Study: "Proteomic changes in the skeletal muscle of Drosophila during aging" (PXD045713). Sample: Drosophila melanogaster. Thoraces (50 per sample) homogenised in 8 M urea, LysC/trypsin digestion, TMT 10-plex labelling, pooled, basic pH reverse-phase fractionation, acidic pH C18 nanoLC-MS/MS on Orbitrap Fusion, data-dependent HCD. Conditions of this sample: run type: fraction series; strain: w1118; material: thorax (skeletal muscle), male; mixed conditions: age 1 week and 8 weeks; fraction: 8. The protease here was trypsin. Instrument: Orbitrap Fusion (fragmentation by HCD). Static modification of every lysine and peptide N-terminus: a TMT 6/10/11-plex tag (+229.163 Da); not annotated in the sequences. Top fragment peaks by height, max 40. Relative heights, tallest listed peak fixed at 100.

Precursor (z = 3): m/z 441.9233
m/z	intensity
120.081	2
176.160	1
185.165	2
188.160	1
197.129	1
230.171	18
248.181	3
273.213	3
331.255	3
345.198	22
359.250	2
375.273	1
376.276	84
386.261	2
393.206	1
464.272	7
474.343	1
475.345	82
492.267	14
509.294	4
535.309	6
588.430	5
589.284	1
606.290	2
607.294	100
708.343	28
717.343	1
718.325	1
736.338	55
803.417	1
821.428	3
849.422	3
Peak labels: imm F (120.08), tag ion (230.17), b1 (345.20), y1-NH3 (359.25), y1 (376.28), a2 (464.27), y2 (475.35), b2 (492.27), y3 (588.43), b3-H2O (589.28), b3 (607.29), a4 (708.34), b4-H2O (718.33), b4 (736.34), a5 (821.43), b5 (849.42)
Candidate: DFDEIVK - 99%
Mods: only the fixed ones
Formula: C55[13C]8H100N10[15N]2O18
Theoretical neutral mass: 1322.7488 Da
Mass error: -0.5 ppm
Explained intensity: 93%
Cleavages seen: 6 of 6
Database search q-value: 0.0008
Residues whose order the peaks leave open: none